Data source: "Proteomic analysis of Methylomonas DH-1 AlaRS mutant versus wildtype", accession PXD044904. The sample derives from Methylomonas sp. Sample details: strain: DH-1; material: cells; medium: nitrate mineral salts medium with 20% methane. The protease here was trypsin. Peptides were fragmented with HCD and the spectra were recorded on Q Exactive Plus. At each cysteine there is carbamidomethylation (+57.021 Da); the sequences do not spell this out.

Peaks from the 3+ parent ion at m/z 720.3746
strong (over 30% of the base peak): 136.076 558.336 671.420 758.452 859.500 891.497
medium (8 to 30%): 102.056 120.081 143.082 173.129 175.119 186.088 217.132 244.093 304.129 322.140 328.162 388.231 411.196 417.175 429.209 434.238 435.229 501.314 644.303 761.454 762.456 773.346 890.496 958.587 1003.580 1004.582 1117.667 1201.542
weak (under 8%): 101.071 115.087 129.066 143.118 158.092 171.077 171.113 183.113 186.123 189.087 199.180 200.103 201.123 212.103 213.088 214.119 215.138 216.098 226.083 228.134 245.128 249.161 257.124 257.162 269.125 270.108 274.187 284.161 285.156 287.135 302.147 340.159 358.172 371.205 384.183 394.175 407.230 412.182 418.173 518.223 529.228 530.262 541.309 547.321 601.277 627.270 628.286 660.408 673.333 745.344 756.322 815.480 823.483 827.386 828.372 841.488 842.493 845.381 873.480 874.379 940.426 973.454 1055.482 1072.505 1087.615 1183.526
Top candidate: AAGQTPFGDLNEVTSLGLNVR
Estimated confidence: confident
Mods: none
Elemental formula: C93H151N27O32
Explained intensity: 64%
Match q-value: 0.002
Termini: one end was not made by the enzyme
Stretches of unproven order: P6-F7, G8-D9, L10-N11
Fragment ions: 101.071 immonium Q; 102.056 immonium E; 115.087 a2; 120.081 immonium F; 129.066 internal-AG; 143.082 b2; 143.118 internal-LG-CO; 158.092 y1-NH3; 171.077 internal-TS-H2O; 171.113 internal-LG; 173.129 internal-VT-CO; 175.119 y1; 183.113 internal-VT-H2O; 186.088 internal-GQ; 186.123 internal-NV-CO; 189.087 internal-TS; 200.103 b3; 201.123 internal-VT; 214.119 internal-NV; 216.098 internal-NE-CO; 217.132 internal-PF-CO; 226.083 internal-NE-H2O; 228.134 internal-LN; 244.093 internal-NE; 245.128 internal-PF; 257.124 internal-AGQ; 257.162 y2-NH3; 269.125 internal-GQT-H2O; 274.187 y2; 285.156 internal-GLN; 287.135 internal-GQT; 328.162 b4; 358.172 internal-AGQT; 371.205 y3-NH3; 388.231 y3; 411.196 b5-H2O; 412.182 b5-NH3; 417.175 internal-PFGD; 429.209 b5; 501.314 y4; 530.262 internal-PFGDL; 541.309 y5-NH3; 558.336 y5; 644.303 internal-PFGDLN; 671.420 y6; 673.333 b7; 758.452 y7; 841.488 y8-H2O; 842.493 y8-H2O isotope; 845.381 b9; 859.500 y8; 1055.482 b11-NH3; 1072.505 b11; 1087.615 y10; 1201.542 b12